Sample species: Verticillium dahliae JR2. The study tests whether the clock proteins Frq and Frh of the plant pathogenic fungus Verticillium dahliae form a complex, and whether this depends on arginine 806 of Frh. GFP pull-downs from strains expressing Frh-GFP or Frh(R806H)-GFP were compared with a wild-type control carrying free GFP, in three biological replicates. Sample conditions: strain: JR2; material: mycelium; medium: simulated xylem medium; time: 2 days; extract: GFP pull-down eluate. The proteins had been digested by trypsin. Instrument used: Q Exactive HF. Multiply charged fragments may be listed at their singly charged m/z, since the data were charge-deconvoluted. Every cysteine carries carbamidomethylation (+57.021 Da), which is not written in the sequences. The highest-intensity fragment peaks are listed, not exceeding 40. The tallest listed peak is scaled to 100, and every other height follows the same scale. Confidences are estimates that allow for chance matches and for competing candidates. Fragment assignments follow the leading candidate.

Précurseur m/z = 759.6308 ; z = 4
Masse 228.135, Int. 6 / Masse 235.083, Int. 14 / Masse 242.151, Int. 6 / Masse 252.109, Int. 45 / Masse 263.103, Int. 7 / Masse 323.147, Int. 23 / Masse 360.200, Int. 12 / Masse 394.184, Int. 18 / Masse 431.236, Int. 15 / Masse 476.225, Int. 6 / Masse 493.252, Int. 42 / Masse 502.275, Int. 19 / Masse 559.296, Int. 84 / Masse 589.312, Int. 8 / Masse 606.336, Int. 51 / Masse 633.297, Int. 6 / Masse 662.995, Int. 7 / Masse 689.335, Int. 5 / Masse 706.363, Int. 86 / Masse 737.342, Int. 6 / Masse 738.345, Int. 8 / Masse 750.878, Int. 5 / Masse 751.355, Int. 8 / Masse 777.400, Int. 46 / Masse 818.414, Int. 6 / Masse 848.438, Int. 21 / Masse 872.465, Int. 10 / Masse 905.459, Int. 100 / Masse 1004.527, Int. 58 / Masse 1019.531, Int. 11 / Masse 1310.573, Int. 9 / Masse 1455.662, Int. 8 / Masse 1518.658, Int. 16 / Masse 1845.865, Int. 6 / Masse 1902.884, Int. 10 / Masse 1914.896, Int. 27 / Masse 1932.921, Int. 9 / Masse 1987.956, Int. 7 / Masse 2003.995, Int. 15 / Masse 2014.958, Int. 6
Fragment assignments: 360.20: y3, 431.24: y4, 502.28: y5, 559.30: y6, 706.36: y7, 777.40: y8, 848.44: y9, 905.46: y10, 1004.53: y11, 252.11: b2, 323.15: b3, 394.18: b4, 493.25: b5, 606.34: b6, 818.41: b8, 1932.92: b17, 689.34: y7-NH3, 235.08: b2-NH3, 476.23: b5-NH3, 589.31: b6-NH3, 1914.90: b17-H2O, 2014.96: b18-NH3, 228.14: int LN, 242.15: int AAV
Peptide candidates:
1. NHAAVLPDCNKNHFLNSVVGAAFGAAGQR, 0.99
Mods: only the fixed ones; Monoisotopic mass: 3034.4944 Da; Precursor error: -0.1 ppm; Backbone bonds with an ion: 16 of 28